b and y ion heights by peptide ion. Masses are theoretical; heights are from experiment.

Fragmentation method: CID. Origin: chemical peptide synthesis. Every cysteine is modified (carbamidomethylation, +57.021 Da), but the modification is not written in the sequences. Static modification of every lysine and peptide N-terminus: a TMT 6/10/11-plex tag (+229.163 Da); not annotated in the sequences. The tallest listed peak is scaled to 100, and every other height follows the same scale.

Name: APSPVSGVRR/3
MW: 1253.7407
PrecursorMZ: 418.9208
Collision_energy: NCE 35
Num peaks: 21
175.119 57 y1
215.648 2 y3^2
244.159 11 y4^2
287.675 21 y5^2
301.207 21 b1
331.220 13 y2
337.209 4 y6^2
385.735 36 y7^2
398.260 38 b2
429.251 6 y8^2
430.288 6 y3
477.778 79 y9^2
485.292 100 b3
487.310 32 y4
540.822 62 b9^2
574.342 38 y5
673.410 4 y6
681.413 15 b5
768.445 2 b6
825.467 2 b7
924.535 2 b8

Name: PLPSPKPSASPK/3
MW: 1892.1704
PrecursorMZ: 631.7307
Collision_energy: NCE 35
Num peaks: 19
376.276 5 y1
440.307 27 b2
473.328 20 y2
537.360 1 b3
539.855 37 b6^2
560.361 7 y3
586.874 3 y7^2
588.381 1 b7^2
624.392 5 b4
635.400 14 y8^2
667.416 8 b9^2
678.916 6 y9^2
710.932 15 b10^2
718.430 9 y5
727.443 100 y10^2
783.985 7 y11^2
815.482 37 y6
1078.703 1 b6
1269.793 1 y8

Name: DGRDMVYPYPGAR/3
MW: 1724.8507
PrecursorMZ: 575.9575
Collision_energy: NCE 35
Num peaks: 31
175.119 7 y1
246.156 1 y2
279.664 12 b3^2
303.178 1 y3
330.677 6 y6^2
337.177 43 b4^2
345.197 24 b1
400.230 24 y4
402.219 16 b2
412.208 9 y7^2
452.231 25 b6^2
461.743 3 y8^2
527.263 13 y9^2
533.763 63 b7^2
558.320 19 b3
563.294 25 y5
582.289 15 b8^2
660.346 72 y6
662.827 24 y11^2
663.821 62 b9^2
673.347 6 b4
691.338 100 y12^2
712.348 13 b10^2
740.858 43 b11^2
776.377 60 b12^2
823.410 21 y7
903.456 6 b6
922.478 6 y8
1053.519 12 y9
1066.519 4 b7
1168.546 3 y10

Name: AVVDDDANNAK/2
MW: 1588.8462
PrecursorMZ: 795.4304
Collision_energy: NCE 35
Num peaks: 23
301.207 26 b1
373.722 3 y5^2
376.276 25 y1
400.276 34 b2
447.313 14 y2
499.344 25 b3
546.262 1 y8^2
561.356 12 y3
595.796 1 y9^2
614.371 92 b4
675.399 13 y4
729.398 72 b5
746.436 100 y5
844.425 86 b6
861.463 63 y6
915.462 7 b7
976.490 73 y7
1029.505 9 b8
1091.517 30 y8
1143.548 10 b9
1190.585 34 y9
1214.585 16 b10
1289.653 20 y10

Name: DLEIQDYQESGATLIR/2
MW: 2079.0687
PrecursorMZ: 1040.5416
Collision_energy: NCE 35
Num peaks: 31
345.197 22 b1
401.287 3 y3
458.281 18 b2
487.767 2 y9^2
502.335 1 y4
569.299 2 y10^2
573.372 2 y5
587.324 65 b3
630.393 5 y6
700.408 22 b4
717.425 25 y7
828.466 25 b5
846.468 11 y8
868.447 2 y15^2
943.493 99 b6
974.527 8 y9
1106.557 16 b7
1137.590 100 y10
1234.615 13 b8
1252.617 29 y11
1363.658 26 b9
1380.675 23 y12
1450.690 5 b10
1493.759 32 y13
1507.711 2 b11
1578.749 6 b12
1622.802 14 y14
1679.796 2 b13
1735.886 13 y15
1792.880 2 b14
1905.964 8 b15

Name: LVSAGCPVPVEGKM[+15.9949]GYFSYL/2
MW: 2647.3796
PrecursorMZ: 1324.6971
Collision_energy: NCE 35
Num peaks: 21
442.323 10 b2
529.266 14 y4
600.392 14 b4
657.413 14 b5
817.444 52 b6
818.418 14 y12^2
877.008 10 b13^2
914.497 5 b7
950.525 5 b14^2
1013.565 100 b8
1060.523 19 y17^2
1134.102 19 b17^2
1153.574 5 y19^2
1177.618 19 b18^2
1209.686 19 b10
1259.150 19 b19^2
1310.665 10 y9
1338.729 14 b11
1439.708 10 y10
1635.829 52 y12
1831.950 19 y14